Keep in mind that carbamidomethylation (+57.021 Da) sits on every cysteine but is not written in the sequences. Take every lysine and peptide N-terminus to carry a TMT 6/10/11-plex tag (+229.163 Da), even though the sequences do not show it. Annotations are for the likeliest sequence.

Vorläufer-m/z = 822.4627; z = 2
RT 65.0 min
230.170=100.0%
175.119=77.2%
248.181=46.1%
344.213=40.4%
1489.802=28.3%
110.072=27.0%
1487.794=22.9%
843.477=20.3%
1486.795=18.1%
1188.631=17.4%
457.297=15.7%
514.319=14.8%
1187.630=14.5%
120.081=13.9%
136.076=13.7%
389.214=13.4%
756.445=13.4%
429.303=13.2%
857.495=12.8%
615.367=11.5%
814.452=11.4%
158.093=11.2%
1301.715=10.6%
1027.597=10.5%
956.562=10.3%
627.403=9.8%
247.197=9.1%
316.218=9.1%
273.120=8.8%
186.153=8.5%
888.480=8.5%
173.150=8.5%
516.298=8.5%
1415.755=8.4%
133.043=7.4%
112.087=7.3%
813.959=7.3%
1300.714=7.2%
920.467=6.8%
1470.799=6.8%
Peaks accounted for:
175.119  y1
389.214  y3
888.480  y8
1187.630  y11
1300.714  y12
344.213  b1
457.297  b2
514.319  b3
627.403  b4
756.445  b5
857.495  b6
956.562  b7
1027.597  b8
158.093  y1-NH3
273.120  y2-NH3
316.218  a1
429.303  a2
112.087  Imm-R-NH3
230.170  intact tag
1188.631  y11 iso1
1301.715  y12 iso1
Best candidate: NLGLETVAVEVDR 99%
Modified residues: only the fixed ones | Elemental formula: C68[13C]4H123N18[15N]O24 | Theoretical neutral mass: 1642.9093 Da | Matched intensity: 60% | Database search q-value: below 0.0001

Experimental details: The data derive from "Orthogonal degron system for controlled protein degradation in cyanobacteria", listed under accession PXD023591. This sample is of Synechococcus elongatus PCC 7942 = FACHB-805 origin. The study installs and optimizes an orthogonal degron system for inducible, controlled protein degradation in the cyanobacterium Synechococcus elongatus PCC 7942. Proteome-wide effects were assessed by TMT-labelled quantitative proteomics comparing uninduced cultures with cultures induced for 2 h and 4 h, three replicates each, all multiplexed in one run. Experimental condition: strain: PCC 7942; method: TMT labelling, nanoLC-MS/MS Q Exactive HF-X, HCD DDA; mixed conditions: uninduced, 2 h induced, 4 h induced degron system (3 replicates each). The peptides result from digestion with trypsin.